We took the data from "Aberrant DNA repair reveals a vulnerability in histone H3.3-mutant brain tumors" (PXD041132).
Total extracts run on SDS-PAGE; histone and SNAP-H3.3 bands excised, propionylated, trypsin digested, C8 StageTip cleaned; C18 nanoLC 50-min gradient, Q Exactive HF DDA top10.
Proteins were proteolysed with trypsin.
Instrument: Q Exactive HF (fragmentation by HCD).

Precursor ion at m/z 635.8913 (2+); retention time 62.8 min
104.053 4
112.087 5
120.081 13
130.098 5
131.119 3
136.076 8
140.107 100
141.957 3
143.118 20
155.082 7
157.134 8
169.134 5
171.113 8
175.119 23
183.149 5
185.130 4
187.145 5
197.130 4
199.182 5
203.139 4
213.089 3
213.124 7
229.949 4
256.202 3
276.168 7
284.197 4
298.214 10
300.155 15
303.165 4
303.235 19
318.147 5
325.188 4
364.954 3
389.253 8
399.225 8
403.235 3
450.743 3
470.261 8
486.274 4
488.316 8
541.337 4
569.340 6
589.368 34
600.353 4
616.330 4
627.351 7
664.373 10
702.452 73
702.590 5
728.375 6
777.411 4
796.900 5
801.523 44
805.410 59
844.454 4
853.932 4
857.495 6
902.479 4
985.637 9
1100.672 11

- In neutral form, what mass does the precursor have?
  It is 1269.768 Da, since (m/z − 1.00728) × 2 gives that value.

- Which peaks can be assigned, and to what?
  - y1 +R, 175.119
- y2 +T, 276.168
- y3 +L, 389.253
- y4 +V, 488.316
- y5 +T, 589.368
- y6 +I, 702.452
- y7 +V, 801.523
- y8 +K[+56.0262], 985.637
- y9 +D, 1100.672
- b2 +GL, 171.113
- b4 +DK[+56.0262], 470.261
- a2, 143.118
- internal-DK[+56.0262]V, 399.225
- immonium R-NH3, 112.087

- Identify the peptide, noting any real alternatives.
  #1 GLDK[+56.0262]VITVLTR (prob. 90%)

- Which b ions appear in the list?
  b2 and b4.

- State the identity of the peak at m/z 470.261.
  For m/z 470.261, the assignment is b4: the first 4 residues (GLDK), charge 1+.

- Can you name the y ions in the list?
  y1, y2, y3, y4, y5, y6, y7, y8 and y9.